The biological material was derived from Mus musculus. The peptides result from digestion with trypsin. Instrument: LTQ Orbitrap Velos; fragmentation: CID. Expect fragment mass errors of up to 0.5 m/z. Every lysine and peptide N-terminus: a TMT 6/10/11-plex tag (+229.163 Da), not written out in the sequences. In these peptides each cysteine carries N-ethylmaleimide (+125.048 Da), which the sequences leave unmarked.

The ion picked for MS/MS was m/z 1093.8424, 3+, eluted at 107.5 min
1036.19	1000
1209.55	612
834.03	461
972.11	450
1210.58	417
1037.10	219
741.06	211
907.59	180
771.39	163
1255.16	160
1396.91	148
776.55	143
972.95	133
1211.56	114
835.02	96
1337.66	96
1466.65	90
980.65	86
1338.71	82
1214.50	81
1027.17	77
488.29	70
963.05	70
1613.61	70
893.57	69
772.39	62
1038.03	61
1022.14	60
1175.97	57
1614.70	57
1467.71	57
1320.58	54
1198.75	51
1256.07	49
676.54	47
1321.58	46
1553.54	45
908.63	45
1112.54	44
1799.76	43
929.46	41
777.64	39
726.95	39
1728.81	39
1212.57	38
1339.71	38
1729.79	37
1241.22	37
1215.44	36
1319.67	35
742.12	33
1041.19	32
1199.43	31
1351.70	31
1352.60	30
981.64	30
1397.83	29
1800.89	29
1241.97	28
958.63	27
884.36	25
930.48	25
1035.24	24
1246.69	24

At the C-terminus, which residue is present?
Arginine (R).

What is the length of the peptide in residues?
Residue count: 25.

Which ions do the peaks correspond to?
| m/z | ion |
|---|---|
| 488.29 | y(4) |
| 771.39 | y(7) +PAD |
| 884.36 | y(8) +L |
| 1112.54 | y(9) +C |
| 1209.55 | y(10) +P |
| 1337.66 | y(11) +Q |
| 1466.65 | y(12) +E |
| 1613.61 | y(13) +F |
| 1728.81 | y(14) +D |
| 1799.76 | y(15) +A |
| 1175.97 | y(19)^2 |
| 929.46 | b(6) |
| 1214.50 | b(8) +GC |
| 1351.70 | b(9) +H |
| 741.06 | b(10)^2 +E |
| 776.55 | b(11)^2 +A |
| 834.03 | b(12)^2 +D |
| 907.59 | b(13)^2 +F |
| 972.11 | b(14)^2 +E |
| 1036.19 | b(15)^2 +Q |
| 1255.16 | b(18)^2 +PCL |
| 1396.91 | b(21)^2 +PAD |
| 1319.67 | y(11)-H2O |
| 1320.58 | y(11)-NH3 |
| 930.48 | b(6) isotope |
| 1210.58 | y(10) isotope |
| 1215.44 | b(8) isotope |
| 1321.58 | y(11)-NH3 isotope |
| 1338.71 | y(11) isotope |
| 1352.60 | b(9) isotope |
| 1467.71 | y(12) isotope |
| 1614.70 | y(13) isotope |
| 1729.79 | y(14) isotope |
| 1800.89 | y(15) isotope |

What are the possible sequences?
TAGLCEGCHEADFEQPCLPADSLLR
Confidence: almost certain, 99%

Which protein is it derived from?
Ubiquitin carboxyl-terminal hydrolase 10 (Usp10, P52479), residues 235 to 259.

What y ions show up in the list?
y4, y7, y8, y9, y10, y11, y12, y13, y14, y15 and y19.

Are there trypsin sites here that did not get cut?
Zero.

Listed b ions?
b6, b8, b9, b10, b11, b12, b13, b14, b15, b18 and b21.